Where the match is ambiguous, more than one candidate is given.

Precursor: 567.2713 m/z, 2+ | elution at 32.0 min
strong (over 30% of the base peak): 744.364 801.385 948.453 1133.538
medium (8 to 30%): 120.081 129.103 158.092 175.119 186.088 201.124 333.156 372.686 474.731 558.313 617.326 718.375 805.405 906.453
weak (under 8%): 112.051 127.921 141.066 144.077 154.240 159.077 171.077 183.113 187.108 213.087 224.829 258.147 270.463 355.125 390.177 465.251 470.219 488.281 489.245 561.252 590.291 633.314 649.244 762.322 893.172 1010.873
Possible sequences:
  NAFGPGTANER - 99%
Chemical formula: C47H72N16O17
Calculated monoisotopic mass: 1132.5261 Da
Precursor error: +1.7 ppm
Protein match: Histone-lysine N-methyltransferase SETMAR (SETMAR, Q53H47)
Protein's organism: Homo sapiens
Neutral mass: 1132.528 Da
Order not fixed by the main ion series: N1-A2, P5-G6, A8-E10
Fragment annotation: 120.081 is imm. F, 141.066 is int. GT-H2O, 158.092 is a2, 159.077 is int. GT, 175.119 is y1, 186.088 is b2, 333.156 is b3, 372.686 is y7++, 390.177 is b4, 474.731 is y9++, 489.245 is y4, 590.291 is y5, 744.364 is y7, 801.385 is y8, 948.453 is y9, 1133.538 is parent
Probable co-eluting peptide: EVTSTEVVDR [z=2] - 488.281 is y4, 617.326 is y5, 718.375 is y6, 805.405 is y7, 906.453 is y8

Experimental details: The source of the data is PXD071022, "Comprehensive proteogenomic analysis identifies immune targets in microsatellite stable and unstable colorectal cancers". Species of origin: Homo sapiens. Experimental condition: material: primary tumor tissue (colon); clinical group: colorectal adenocarcinoma; extract: HLA class I peptides (W6/32 immunoprecipitation). No digest: the peptides were measured without adding a protease. MS/MS acquired on Orbitrap Ascend.